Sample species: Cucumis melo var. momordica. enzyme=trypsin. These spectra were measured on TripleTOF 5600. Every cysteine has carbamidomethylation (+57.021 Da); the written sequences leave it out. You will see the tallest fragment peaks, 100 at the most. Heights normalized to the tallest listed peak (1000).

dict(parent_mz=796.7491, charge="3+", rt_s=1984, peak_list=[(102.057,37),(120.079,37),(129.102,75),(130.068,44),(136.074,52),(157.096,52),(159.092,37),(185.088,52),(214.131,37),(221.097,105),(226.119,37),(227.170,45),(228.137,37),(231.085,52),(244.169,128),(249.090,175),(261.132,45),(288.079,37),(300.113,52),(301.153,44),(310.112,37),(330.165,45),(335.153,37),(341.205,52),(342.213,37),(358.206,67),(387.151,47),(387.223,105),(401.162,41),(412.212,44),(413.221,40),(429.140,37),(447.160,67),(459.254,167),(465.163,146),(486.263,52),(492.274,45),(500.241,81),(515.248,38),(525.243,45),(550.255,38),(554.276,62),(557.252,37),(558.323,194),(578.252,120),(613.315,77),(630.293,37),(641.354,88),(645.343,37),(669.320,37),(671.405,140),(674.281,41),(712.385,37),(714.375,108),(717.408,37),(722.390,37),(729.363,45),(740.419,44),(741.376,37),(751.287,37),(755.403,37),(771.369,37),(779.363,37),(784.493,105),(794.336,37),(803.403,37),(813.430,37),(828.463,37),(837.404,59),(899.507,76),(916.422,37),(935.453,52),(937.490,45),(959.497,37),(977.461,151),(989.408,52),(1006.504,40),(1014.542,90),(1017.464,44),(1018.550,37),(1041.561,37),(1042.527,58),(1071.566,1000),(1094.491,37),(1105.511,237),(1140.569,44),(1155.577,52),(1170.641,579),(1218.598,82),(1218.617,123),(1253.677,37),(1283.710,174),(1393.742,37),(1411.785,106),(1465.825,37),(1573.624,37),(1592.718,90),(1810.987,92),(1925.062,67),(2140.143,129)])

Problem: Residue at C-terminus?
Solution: K = lysine.

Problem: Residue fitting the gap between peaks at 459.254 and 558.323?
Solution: Subtraction gives 99.069, which matches the residue mass of valine (V) (99.068).

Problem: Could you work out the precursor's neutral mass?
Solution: (m/z − 1.00728) × 3 = 2387.225 Da.

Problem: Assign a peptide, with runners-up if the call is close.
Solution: M[Oxidation]TSEIGDKVQIVGDDLLVTNPK, probability 99%

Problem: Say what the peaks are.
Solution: 129.102 is y1-18 | 157.096 is int. VG | 221.097 is a2 | 244.169 is y2 | 249.090 is b2 | 288.079 is int. GDD | 330.165 is int. SEI | 358.206 is y3 | 387.151 is int. VGDD | 447.160 is b4-18 | 459.254 is y4 | 465.163 is b4 | 550.255 is a5 | 558.323 is y5 | 578.252 is b5 | 671.405 is y6 | 784.493 is y7 | 899.507 is y8 | 977.461 is b9 | 1014.542 is y9 | 1018.550 is y19-17(2+) | 1071.566 is y10 | 1105.511 is b10 | 1170.641 is y11 | 1218.598 is b11 | 1253.677 is b12-64 | 1283.710 is y12 | 1393.742 is y13-18 | 1411.785 is y13 | 1810.987 is y17 | 2140.143 is y20

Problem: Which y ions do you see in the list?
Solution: y2, y3, y4, y5, y6, y7, y8, y9, y10, y11, y12, y13, y17 and y20.

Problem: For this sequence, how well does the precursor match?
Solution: Since the calculated m/z is 796.7491, the error works out to 0.0 ppm.